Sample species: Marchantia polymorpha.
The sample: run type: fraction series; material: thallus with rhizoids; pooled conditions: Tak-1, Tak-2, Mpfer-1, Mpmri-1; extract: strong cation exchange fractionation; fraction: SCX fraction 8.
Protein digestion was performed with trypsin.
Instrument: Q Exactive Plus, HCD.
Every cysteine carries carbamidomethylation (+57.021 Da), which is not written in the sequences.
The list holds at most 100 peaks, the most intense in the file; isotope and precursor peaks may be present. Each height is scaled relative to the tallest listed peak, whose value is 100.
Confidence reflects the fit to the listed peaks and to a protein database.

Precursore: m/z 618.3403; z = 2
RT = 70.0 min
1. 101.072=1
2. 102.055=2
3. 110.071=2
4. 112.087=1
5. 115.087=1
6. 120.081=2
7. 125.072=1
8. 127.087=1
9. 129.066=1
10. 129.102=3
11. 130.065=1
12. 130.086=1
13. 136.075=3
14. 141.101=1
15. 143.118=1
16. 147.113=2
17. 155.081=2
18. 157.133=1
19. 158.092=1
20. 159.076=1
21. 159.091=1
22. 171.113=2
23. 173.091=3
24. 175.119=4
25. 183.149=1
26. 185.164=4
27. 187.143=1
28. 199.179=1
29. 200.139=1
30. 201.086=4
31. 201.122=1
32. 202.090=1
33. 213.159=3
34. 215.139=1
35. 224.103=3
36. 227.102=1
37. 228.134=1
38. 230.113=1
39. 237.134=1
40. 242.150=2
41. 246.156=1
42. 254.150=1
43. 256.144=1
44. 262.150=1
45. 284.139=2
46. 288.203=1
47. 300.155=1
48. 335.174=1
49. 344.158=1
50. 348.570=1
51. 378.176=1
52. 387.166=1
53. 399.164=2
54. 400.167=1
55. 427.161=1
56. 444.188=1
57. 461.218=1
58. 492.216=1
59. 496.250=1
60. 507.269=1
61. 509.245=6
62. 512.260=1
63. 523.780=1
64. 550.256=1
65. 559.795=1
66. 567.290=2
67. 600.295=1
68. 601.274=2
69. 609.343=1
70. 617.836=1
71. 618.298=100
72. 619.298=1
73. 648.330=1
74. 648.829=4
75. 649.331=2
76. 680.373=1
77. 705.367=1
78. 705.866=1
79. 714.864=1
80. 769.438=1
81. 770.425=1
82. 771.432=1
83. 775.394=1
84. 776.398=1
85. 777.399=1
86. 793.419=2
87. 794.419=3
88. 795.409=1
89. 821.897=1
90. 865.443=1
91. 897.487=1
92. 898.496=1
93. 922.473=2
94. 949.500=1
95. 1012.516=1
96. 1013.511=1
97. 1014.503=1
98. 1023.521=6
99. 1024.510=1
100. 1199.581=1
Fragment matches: y1 +R (175.119); y2 +S (262.150); y4 +SF (496.250); y5 +A (567.290); y6 +L (680.373); y7 +N (794.419); y8 +A (865.443); y9 +G (922.473); y10 +T (1023.521); y10²⁺ (512.260); b2 +VL (213.159); y1-NH3 (158.092); y5-NH3 (550.256); y7-H2O (776.398); y11-H2O²⁺ (559.795); a2 (185.164); p-H2O²⁺ (609.343); int(TGA) (230.113); int(TGAN) (344.158); imm. R-NH3 (112.087); imm. F (120.081); y7-H2O+i (777.399)
Top hit: VLTGANLASFSR
Confidence: 0.99
Competing matches: none close
Precursor mass error: -0.8 ppm; Bond coverage: 9 of 11; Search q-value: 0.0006; From protein: Pre-mRNA-splicing factor 38 (MARPO_0017s0020, A0A2R6XFL4); Position in protein: 251-262; Taxon: Marchantia polymorpha; Order not shown by the fragments: V1-L2, S9-F10